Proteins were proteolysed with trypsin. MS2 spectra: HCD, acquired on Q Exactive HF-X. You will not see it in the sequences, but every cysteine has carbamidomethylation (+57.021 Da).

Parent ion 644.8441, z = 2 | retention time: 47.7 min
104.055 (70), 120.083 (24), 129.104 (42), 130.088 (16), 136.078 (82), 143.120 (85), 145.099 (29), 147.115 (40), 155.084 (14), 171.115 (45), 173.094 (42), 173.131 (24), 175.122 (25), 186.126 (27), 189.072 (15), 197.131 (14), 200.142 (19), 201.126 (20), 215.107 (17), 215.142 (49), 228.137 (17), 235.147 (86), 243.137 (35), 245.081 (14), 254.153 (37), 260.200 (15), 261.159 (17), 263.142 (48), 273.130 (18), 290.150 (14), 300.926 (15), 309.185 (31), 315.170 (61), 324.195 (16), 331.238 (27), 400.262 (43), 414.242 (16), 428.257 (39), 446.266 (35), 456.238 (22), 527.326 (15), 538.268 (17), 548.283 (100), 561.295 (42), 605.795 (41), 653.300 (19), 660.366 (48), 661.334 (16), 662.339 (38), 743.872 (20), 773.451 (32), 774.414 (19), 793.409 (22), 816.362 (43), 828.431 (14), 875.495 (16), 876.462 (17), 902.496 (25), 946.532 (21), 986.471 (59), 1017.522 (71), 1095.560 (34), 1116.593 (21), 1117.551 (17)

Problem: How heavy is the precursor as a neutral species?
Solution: 1287.674 Da. Working: subtract the proton mass 1.00728 from the m/z, then multiply by 2.

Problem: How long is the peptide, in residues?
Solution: The peptide is 12 residues long.

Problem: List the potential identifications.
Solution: ATVDELVDN(deam)AIK
Reliability: 99%

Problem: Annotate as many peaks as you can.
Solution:
129.10  y(1)-H2O
130.09  y(1)-NH3
145.10  a(2)
147.12  y(1)
155.08  b(2)-H2O
173.09  b(2)
254.15  b(3)-H2O
260.20  y(2)
331.24  y(3)
428.26  y(4)-H2O
446.27  y(4)
561.30  y(5)
660.37  y(6)
773.45  y(7)
902.50  y(8)
1017.52  y(9)
1116.59  y(10)